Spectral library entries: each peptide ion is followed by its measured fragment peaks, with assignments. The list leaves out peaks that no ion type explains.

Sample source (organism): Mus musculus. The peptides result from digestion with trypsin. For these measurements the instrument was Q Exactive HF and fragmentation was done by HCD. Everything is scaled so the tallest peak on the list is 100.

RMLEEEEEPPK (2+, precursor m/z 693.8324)
102.0553	20	immonium E
129.1023	18	y1-H2O
130.0863	7	y1-NH3
147.1131	18	y1
244.1655	20	y2
341.2184	78	y3
356.1457	4	internal-EEP
452.2496	9	y4-H2O
470.2581	4	y4
659.3164	3	b5
684.8264	14	prec-H2O²⁺
685.3292	16	prec-H2O²⁺ isotope
788.3565	10	b6
889.4081	4	a7
917.4054	31	b7
1018.4494	24	a8
1046.4467	100	b8
1143.4990	4	b9
Probability: 99%

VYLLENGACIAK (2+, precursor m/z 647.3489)
102.0554	17	immonium E
129.1026	90	y1-H2O
130.0864	35	y1-NH3
136.0759	99	immonium Y
147.1130	61	y1
201.1231	10	y2-NH3
235.1442	95	a2
245.1317	16	b2-H2O
263.1389	100	b2
359.1760	10	internal-ACIA
376.2242	28	b3
434.2456	8	y4
562.3016	14	y6
676.3430	31	y7
787.3806	12	y8-H2O
805.3912	65	y8
918.4736	65	y9
1031.5524	67	y10
Probability: 99%

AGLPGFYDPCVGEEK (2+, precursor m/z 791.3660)
101.0713	4	a2
102.0556	7	immonium E
120.0811	24	immonium F
127.0867	6	internal-PG-CO
129.0661	8	b2
129.1025	15	y1-H2O
130.0864	8	y1-NH3
136.0757	10	immonium Y
147.1130	17	y1
155.0816	37	internal-PG
242.1500	7	b3
258.1418	6	y2-H2O
276.1556	9	y2
302.1502	30	internal-PGF
462.2196	18	y4
465.2138	8	internal-PGFY
486.2026	3	internal-PCVGE
515.2997	5	a6
543.2943	3	b6
561.2893	5	y5
580.2413	41	internal-PGFYD
615.2495	4	internal-PCVGEE
670.7960	78	y12²⁺
727.3376	2	y13²⁺
743.3414	6	y7-H2O
761.3501	100	y7
876.3779	31	y8
1039.4417	34	y9
1186.5076	16	y10
1243.5306	28	y11
1340.5880	20	y12
Probability: 99%

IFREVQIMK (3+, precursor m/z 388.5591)
101.0713	27	immonium Q
104.0534	40	immonium M
120.0811	73	immonium F
129.1024	89	y1-H2O
130.0865	62	y1-NH3
147.1129	100	y1
233.1646	14	a2
278.1532	43	y2
452.2574	18	y7²⁺
502.2716	9	y4-NH3
513.2794	8	internal-REVQ
517.2795	21	y8-NH3²⁺
525.7926	100	y8²⁺
532.2900	10	internal-FREV
546.3052	8	b4
645.3748	10	b5
745.4340	31	a6
756.4086	8	b6-NH3
773.4319	53	b6
Probability: 99%